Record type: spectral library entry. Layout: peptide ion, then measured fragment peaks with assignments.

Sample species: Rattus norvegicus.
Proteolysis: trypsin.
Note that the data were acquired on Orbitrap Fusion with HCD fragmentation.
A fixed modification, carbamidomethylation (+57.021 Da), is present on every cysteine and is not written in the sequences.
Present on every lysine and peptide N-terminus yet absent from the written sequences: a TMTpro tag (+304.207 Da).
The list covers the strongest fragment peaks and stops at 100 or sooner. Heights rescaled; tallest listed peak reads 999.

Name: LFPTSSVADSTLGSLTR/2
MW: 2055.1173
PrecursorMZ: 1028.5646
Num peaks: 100
120.081 21 imm(F)
136.076 23
138.055 28
158.092 40 y1-NH3
175.119 105 y1
180.102 13
181.097 16 internal-PT-H2O
197.128 13 internal-TL-H2O
199.108 22 internal-PT
204.901 12
215.139 14 internal-TL
219.900 14
230.170 100
232.177 12
233.180 48
237.196 14
240.098 24
248.194 27
251.204 16
256.092 18
256.129 14
259.140 20 y2-NH3
268.129 18
276.167 30 y2
301.570 16
304.211 21
304.230 43
305.214 299 cleaved tag
325.187 12
337.150 13
341.182 13
348.255 17
359.193 16 internal-STLG
372.155 14
372.223 21 y3-NH3
389.301 20
390.303 489 a1
398.491 13
404.283 14
417.294 21
418.298 999 b1
425.262 17
451.259 19
451.319 39
452.282 22
454.229 20
466.265 21
507.218 16
509.797 22
516.277 18 y5-NH3
533.304 38 y5
537.372 154 a2
538.352 18
565.367 371 b2
646.387 63 y6
656.324 13
658.303 35
664.434 18
722.320 20
747.432 24 y7
763.466 19 b4
772.429 18
790.441 52
804.459 18
816.457 47 y8-H2O
834.468 751 y8
850.498 15 b5
910.264 14
919.521 55 b6-H2O
932.469 21 y9-NH3
937.532 25 b6
949.495 33 y9
966.558 15
1018.586 18 b7-H2O
1020.533 58 y10
1119.594 24 y11
1206.630 61 y12
1222.662 27 b9
1293.659 40 y13
1394.709 40 y14
1447.735 34
1455.740 19
1473.745 45 y15-H2O
1491.761 307 y15
1594.804 15
1638.833 145 y16
1800.812 13
1826.955 18
1855.968 19
1865.962 14
1877.964 27
1882.986 32
1883.984 43
1888.469 14
1894.989 61
1895.987 119
1898.987 37
1900.001 59
1901.004 135
1929.504 15
P(correct): 99%

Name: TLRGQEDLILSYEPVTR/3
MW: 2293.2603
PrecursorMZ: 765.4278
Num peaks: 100
120.081 56
136.076 206 imm(Y)
144.077 40
158.092 104 y1-NH3
159.076 27
169.134 143 internal-PV-CO
173.129 27 internal-LS-CO
175.119 428 y1
186.087 51 internal-GQ
197.129 118 internal-PV
199.181 43
201.123 84 internal-LS
216.134 78
223.108 69 internal-SY-CO
230.170 85
233.180 31
241.130 27
251.103 239 internal-SY
254.150 29
259.140 195 y2-NH3
276.166 73 y2
279.097 58
280.166 49 internal-PVT-H2O
293.113 53 internal-YE
298.176 89 internal-PVT
305.214 103 cleaved tag
315.130 31 internal-GQE
315.203 30
323.225 42
338.227 46 b3++
358.208 27 y3-NH3
380.145 30 internal-SYE
388.288 56
406.262 74 b1
412.255 53
413.129 27
419.257 33
451.320 150
454.277 43 y4-H2O
455.261 274 y4-NH3
472.288 999 y4
481.291 38
495.289 30 b6++
503.803 34
504.295 31
516.810 67
518.325 53
519.347 93 b2
543.796 29 b7-H2O++
552.802 619 b7++
565.814 62
601.332 54 y5
609.344 190 b8++
631.339 33
633.426 30
646.385 29
651.890 37
658.421 118 b3-NH3
665.395 34
665.886 187 b9++
715.442 27 b4-NH3
722.428 114 b10++
756.938 131 b11-H2O++
831.447 44
838.471 31 b12-H2O++
838.973 37 b12-H2O++ isotope
843.502 35 b5-NH3
851.425 292 y7
911.997 50 b13++
912.499 67 b13++ isotope
930.450 57
946.468 164
947.473 172
948.473 187
964.509 303 y8
974.465 30
1033.053 31
1047.060 44
1059.563 45
1060.563 190
1068.574 194
1069.075 430
1077.593 105 y9
1087.572 94 b7-NH3
1104.596 92 b7
1172.651 37
1174.640 33
1190.677 278 y10
1200.654 41 b8-NH3
1217.679 63 b8
1305.703 36 y11
1306.711 62
1330.762 36 b9
1619.827 74 y14
1620.827 114 y14 isotope
1637.871 34
1638.872 52
1664.865 55
1665.861 88
1666.865 123
P(correct): 99%

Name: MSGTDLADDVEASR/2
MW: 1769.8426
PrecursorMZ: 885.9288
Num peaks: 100
120.081 25
136.350 22
158.093 114 y1-NH3
159.077 35 internal-GT
175.119 226 y1
185.778 21
187.108 42 internal-DV-CO
201.123 29 internal-DL-CO
202.119 24
215.103 29 internal-DV
226.118 37
229.118 48 internal-DL
230.170 64
232.177 34
233.180 46
245.124 101 y2-NH3
262.151 45 y2
279.479 20
284.744 22
298.151 25
300.155 27 internal-DLA
301.555 46
302.098 33 internal-ADD
305.215 180 cleaved tag
316.162 61 y3-NH3
323.225 20
333.188 358 y3
344.145 47 internal-DVE
360.256 22
361.135 33 internal-SGTD
381.462 20
388.289 28
392.246 28
398.696 24
406.262 32
408.260 160 a1
415.182 45 internal-DLAD
427.119 19
431.178 20
436.255 302 b1
445.204 28 y4-NH3
451.319 37
455.238 47
462.230 91 y4
490.756 31
500.778 20
523.287 68 b2
527.247 32
561.299 999 y5
580.309 36 b3
613.172 28
642.270 22
653.359 20 a4
658.316 46 y6-H2O
659.300 60 y6-NH3
676.326 700 y6
681.355 42 b4
689.360 24
711.912 21
722.361 23
722.391 41
766.340 22
779.451 35
791.352 57 y7
792.668 22
796.383 381 b5
841.301 23
841.889 22
856.367 31
862.388 58 y8
865.610 23
890.029 21
909.468 36 b6
957.463 42 y9-H2O
975.418 34
975.474 543 y9
980.503 42 b7
985.212 20
1074.298 23
1090.496 33 y10
1095.530 65 b8
1210.558 96 b9
1227.283 22
1248.567 46 y12
1320.138 23
1335.600 77 y13
1346.172 25
1396.018 21
1538.673 34
1542.681 23
1592.694 45
1593.695 94
1596.713 32
1597.708 39
1598.708 74
1609.707 91
1610.606 23
1610.714 218
1615.732 205
1768.157 23
P(correct): 99%

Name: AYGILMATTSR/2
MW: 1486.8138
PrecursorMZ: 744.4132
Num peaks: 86
120.081 154
120.623 28
136.076 168 imm(Y)
138.998 31
155.081 48
155.818 32
157.097 33
158.092 63 y1-NH3
161.191 38
167.082 39
169.134 45
173.129 31
175.119 290 y1
199.181 34
200.640 36
202.118 29
207.264 29
212.684 473
212.691 133
214.906 31
227.113 39
230.170 247
233.180 48
241.826 31
245.076 38
245.124 85 y2-NH3
248.193 41
252.134 34
262.151 47 y2
266.202 32
284.197 41 internal-GIL
291.329 35
293.643 33
305.214 160 cleaved tag
323.225 149
323.908 40
334.175 68 internal-YGI
348.256 213 a1
355.124 32
363.198 59 y3
376.251 315 b1
418.297 40
420.520 35
434.258 32
440.282 47
442.273 49
451.320 186
464.246 68 y4
468.205 58
471.783 36
505.331 43
508.341 71
510.781 112
511.320 46 a2
535.285 79 y5
537.974 33
539.315 145 b2
553.294 62
564.510 36
596.337 191 b3
638.320 35
638.381 40
666.323 51 y6
681.425 81 a4
709.420 398 b4
712.346 52
714.546 42
735.908 50
772.596 37
779.408 42 y7
815.913 33
822.504 284 b5
862.671 36
949.513 109 y9
953.544 63 b6
970.310 42
1112.570 149 y10
1258.649 51
1287.668 102
1313.673 196
1327.684 99
1329.695 227
1330.695 288
1331.695 999
1360.688 80
1498.754 37
P(correct): 99%

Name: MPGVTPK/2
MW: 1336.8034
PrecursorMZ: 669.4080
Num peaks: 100
120.081 81
136.076 24
155.081 101 internal-PG
156.077 69
159.092 28
175.119 37
175.156 42
178.166 17
179.082 36
197.092 22
201.123 25 internal-VT
211.108 18
212.431 80
212.437 101
226.155 34
227.066 18
229.118 32
230.170 280
233.180 57
239.114 23
244.166 16
245.077 26
248.194 69
251.150 27
254.150 54 internal-PGV
257.124 18
274.690 18
278.150 60
295.194 27
296.161 16
304.230 54
305.214 599 cleaved tag
319.210 62
322.241 26
323.225 75
327.203 16
327.680 16
328.125 18
337.187 44
355.198 39 internal-PGVT
360.256 88
362.235 97
371.730 30
373.220 26
374.224 44
376.252 35
376.288 35
388.288 136
390.247 76
390.304 20
392.247 96
402.706 27
404.283 21
406.262 19
408.260 513 a1
418.298 24
420.243 18
425.203 48
431.257 25
435.252 24
436.255 889 b1
448.284 89
450.317 16
451.320 500 y1
461.304 27
476.278 234
493.298 16
495.289 23
499.243 17
522.357 80
530.362 19 y2-H2O
546.357 20
547.371 17
548.373 999 y2
588.379 51
590.329 94 b3
598.356 19
605.394 38
623.404 62
631.410 35 y3-H2O
639.299 31
649.420 141 y3
661.403 78 a4
673.400 29
689.398 102 b4
707.353 94
744.437 34
745.440 36
746.442 46
748.487 21 y4
772.437 17 b5-H2O
790.445 88 b5
805.508 28 y5
820.437 68
858.535 22
884.554 19 y6-H2O
902.563 245 y6
967.506 53
1179.683 37
1181.687 53
P(correct): 99%

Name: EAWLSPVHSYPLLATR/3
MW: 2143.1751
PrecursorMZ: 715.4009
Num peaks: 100
120.081 145
136.076 91 imm(Y)
152.082 39
156.077 37
157.097 47 internal-SP-CO
158.092 86 y1-NH3
159.092 279 imm(W)
169.134 133 internal-PV-CO
175.119 342 y1
179.093 75
183.113 60 internal-LS-H2O
183.149 107 internal-PL-CO
185.092 49 internal-SP
187.087 66
195.088 36
197.103 45 internal-HS-CO
197.129 35 internal-PV
201.123 38 internal-LS
207.088 68 internal-HS-H2O
211.144 175 internal-PL
213.087 32
225.098 284 internal-HS
230.170 74
233.180 34
237.135 49 internal-VH
258.124 44 internal-AW
259.140 65 y2-NH3
266.150 36
276.167 38 y2
301.557 40
305.214 99 cleaved tag
323.225 69
324.228 132 internal-PLL
330.145 33 internal-SYP-H2O
330.177 44 y3-NH3
332.193 35
334.151 47
334.187 64 internal-PVH
340.140 148
342.156 38
346.190 96
347.204 93 y3
348.155 34 internal-SYP
352.140 48
352.161 63
369.192 35
370.151 35 internal-HSY-H2O
388.161 44 internal-HSY
388.288 31
395.265 94 internal-PLLA
402.732 30
403.209 38
406.262 59 a1
421.219 34 internal-SPVH
434.257 491 b1
437.243 84
443.229 46
443.261 49 y4-NH3
446.248 32
451.320 122
460.287 87 y4
477.299 73 a2
504.291 47
505.294 846 b2
520.288 179 y9-H2O++
529.293 59 y9++
573.372 34 y5
574.318 42
610.392 41
612.838 53 b8++
647.349 65 b9-H2O++
647.383 33
653.398 75 y6-NH3
656.355 41 b9++
663.379 283 a3
670.425 825 y6
675.400 62
690.370 59
691.373 999 b3
728.880 41 b10-H2O++
776.463 57 a4
804.458 395 b4
815.477 33 y7-H2O
833.488 443 y7
842.436 30
863.493 43 a5
873.479 355 b5-H2O
891.490 467 b5
902.507 37 y8-H2O
920.520 871 y8
930.504 59
988.539 32 b6
1039.565 35 y9-H2O
1057.579 396 y9
1059.613 34 a7
1087.611 125 b7
1156.647 83 y10
1253.700 236 y11
1340.731 113 y12
1454.813 37
P(correct): 99%